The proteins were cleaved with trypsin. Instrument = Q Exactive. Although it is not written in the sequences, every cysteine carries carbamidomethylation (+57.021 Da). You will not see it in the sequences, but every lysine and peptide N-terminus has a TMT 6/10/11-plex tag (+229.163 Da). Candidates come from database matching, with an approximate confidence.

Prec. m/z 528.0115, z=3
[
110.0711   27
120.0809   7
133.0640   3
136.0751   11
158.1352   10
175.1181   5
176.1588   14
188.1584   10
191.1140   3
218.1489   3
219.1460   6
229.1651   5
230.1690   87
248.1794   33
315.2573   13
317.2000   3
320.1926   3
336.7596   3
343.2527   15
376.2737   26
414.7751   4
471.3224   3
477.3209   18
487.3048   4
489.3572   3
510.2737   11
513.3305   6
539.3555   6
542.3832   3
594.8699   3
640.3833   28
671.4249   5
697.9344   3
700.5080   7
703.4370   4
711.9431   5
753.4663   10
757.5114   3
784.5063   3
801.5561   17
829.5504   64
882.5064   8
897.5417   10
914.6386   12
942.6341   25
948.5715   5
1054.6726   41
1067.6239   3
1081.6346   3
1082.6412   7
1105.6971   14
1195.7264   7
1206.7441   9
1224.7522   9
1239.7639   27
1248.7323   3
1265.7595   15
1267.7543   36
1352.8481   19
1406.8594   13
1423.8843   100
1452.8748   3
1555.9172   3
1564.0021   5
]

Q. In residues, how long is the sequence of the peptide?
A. The peptide is 7 residues long.

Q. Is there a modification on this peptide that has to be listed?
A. No, none.

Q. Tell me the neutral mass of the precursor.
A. The m/z less the proton mass (1.00728), all multiplied by 3, is 1581.013 Da.

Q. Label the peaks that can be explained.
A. {"376.2737": "y1+ +K", "477.3209": "y2+ +T", "640.3833": "y3+ +Y", "753.4663": "y4+ +I", "882.5064": "y5+ +E", "1239.7639": "y6+ +K", "343.2527": "b1+ +I", "700.5080": "b2+ +K", "829.5504": "b3+ +E", "942.6341": "b4+ +I", "1105.6971": "b5+ +Y", "1206.7441": "b6+ +T", "594.8699": "b6-H2O++", "315.2573": "a1+", "801.5561": "a3+", "914.6386": "a4+", "136.0751": "immonium Y", "230.1690": "whole tag"}

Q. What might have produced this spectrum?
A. IKEIYTK [near certain]

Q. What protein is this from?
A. Signal transducer and activator of transcription (NEMVEDRAFT_v1g241935, A7S084), residues 96 to 102.